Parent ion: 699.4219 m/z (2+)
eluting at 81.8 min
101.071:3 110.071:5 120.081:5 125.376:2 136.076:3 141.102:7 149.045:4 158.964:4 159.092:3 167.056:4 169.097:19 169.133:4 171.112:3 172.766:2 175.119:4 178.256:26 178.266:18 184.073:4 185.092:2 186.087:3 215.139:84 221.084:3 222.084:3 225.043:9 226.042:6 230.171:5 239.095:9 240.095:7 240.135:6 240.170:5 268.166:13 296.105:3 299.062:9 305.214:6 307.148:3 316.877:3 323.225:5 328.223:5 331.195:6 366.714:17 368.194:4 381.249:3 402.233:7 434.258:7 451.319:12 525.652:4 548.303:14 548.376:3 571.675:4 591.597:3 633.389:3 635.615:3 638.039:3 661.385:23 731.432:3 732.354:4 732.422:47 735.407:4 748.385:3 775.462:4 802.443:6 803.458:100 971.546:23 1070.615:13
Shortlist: {"[TMTpro]-ENLAAPAVLPV": "99%"}
PTMs: a TMTpro tag on the N-terminus | Elemental formula: C58[13C]7H109N13[15N]2O18 | Monoisotopic mass: 1396.8251 Da | Error: +3.0 ppm | Explained intensity: 60% | Protein: Nascent polypeptide-associated complex subunit alpha, muscle-specific form (Naca, P70670) | Position in protein: 1633-1643 | Precursor neutral mass: 1396.829 Da | Cleavage: one end was not made by the enzyme
Interpreted peaks:
141.102,internal AP-CO
169.097,internal AP
171.112,internal AV
215.139,y2
240.135,internal AAP
268.166,internal PAV
305.214,intact tag
328.223,y3
381.249,internal PAVL
434.258,b1
548.303,b2
633.389,a3
661.385,b3
732.422,b4
775.462,a5
803.458,b5
971.546,b7
1070.615,b8

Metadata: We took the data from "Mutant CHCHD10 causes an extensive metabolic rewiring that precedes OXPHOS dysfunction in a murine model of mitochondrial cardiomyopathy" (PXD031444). This one is from Mus musculus. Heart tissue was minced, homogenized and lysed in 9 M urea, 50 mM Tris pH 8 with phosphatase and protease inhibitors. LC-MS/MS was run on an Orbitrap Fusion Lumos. Digestion of the proteins employed trypsin. The fragmentation method was HCD, and the measurements were made on Orbitrap Fusion Lumos.